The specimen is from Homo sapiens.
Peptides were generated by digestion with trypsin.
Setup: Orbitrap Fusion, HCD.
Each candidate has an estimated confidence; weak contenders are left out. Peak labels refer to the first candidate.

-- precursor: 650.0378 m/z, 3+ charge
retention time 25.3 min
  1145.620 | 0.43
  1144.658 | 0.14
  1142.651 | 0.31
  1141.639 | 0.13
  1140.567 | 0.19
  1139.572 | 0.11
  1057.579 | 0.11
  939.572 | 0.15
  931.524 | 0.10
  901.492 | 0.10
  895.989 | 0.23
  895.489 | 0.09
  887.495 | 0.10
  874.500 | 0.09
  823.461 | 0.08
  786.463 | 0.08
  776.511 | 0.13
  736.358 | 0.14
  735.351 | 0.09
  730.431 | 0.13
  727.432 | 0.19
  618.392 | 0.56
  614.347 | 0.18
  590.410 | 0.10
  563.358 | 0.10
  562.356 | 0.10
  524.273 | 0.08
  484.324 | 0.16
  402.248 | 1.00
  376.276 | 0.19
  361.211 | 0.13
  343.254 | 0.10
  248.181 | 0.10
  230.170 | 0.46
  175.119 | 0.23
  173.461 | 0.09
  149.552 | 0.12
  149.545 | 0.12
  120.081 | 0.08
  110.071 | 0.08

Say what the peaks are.
| m/z | ion |
|---|---|
| 402.248 | y6²⁺ |
| 230.170 | tag ion |
| 1145.620 | b8 |
| 175.119 | y1 |
| 727.432 | b4 |
| 614.347 | b3 |
| 484.324 | y4 |
| 1057.579 | y9-NH3 |
| 931.524 | b6 |
| 887.495 | b13²⁺ |
| 901.492 | y7-NH3 |
| 874.500 | b5 |
| 786.463 | y6-NH3 |
| 120.081 | F immonium |

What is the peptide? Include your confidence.
[+229.1629]-QQQLFGVDYRPVLR (prob. 99%)